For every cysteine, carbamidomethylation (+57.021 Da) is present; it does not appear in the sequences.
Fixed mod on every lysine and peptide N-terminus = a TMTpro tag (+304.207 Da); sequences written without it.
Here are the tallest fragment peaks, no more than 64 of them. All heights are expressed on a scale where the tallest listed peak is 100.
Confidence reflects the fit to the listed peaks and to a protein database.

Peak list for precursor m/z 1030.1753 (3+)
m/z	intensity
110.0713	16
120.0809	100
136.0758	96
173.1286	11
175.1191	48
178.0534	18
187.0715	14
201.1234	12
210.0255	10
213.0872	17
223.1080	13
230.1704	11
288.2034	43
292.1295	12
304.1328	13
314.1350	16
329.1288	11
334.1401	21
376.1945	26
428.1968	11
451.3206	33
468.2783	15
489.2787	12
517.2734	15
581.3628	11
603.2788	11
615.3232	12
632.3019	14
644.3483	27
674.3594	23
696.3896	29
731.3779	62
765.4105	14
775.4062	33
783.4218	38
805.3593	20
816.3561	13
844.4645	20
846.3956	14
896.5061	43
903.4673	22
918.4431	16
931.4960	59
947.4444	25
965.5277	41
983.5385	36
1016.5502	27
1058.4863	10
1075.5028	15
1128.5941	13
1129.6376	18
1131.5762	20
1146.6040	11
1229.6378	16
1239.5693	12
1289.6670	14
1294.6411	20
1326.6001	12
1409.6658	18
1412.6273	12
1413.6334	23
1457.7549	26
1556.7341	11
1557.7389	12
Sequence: YIDSLSYTVDAFDYDLQTGQISNR
ID confidence: 0.99
Mods: only the fixed ones; Calculated mass: 3087.4998 Da; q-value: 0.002; Organism: Mus musculus; Neutral mass: 3087.504 Da; Specificity: one end was not made by the enzyme; Order taken from the database: T8-A11, G19-Q20, S22-N23
Fragment assignments:
- 175.1191: y1
- 376.1945: y3
- 489.2787: y4
- 674.3594: y6
- 775.4062: y7
- 903.4673: y8
- 1016.5502: y9
- 1131.5762: y10
- 1294.6411: y11
- 1409.6658: y12
- 1556.7341: y13
- 468.2783: b1
- 581.3628: b2
- 696.3896: b3
- 783.4218: b4
- 896.5061: b5
- 983.5385: b6
- 1146.6040: b7
- 765.4105: b4-H2O
- 965.5277: b6-H2O
- 1128.5941: b7-H2O
- 1229.6378: b8-H2O
- 173.1286: int SL-CO
- 187.0715: int DA
- 201.1234: int SL
- 334.1401: int DAF
- 120.0809: imm. F
- 136.0758: imm. Y
- 1557.7389: y13+i

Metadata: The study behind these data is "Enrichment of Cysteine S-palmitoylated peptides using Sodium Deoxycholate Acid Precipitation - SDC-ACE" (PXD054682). The study covers Acyrthosiphon pisum and Mus musculus. Sample conditions: material: tissue membrane protein fraction (pooled TMT mix of six tissues); tmt channels: kidney, heart, brain, liver, brown adipose tissue, white adipose tissue (2 replicates each), tissue mixture; extract: SDC-ACE enriched de-palmitoylated peptides; method: TMTpro labelling, high pH RP fractionation, Orbitrap Exploris 480, HCD; fraction: high pH fraction 05. Proteolysis was carried out with trypsin. The fragmentation method was HCD.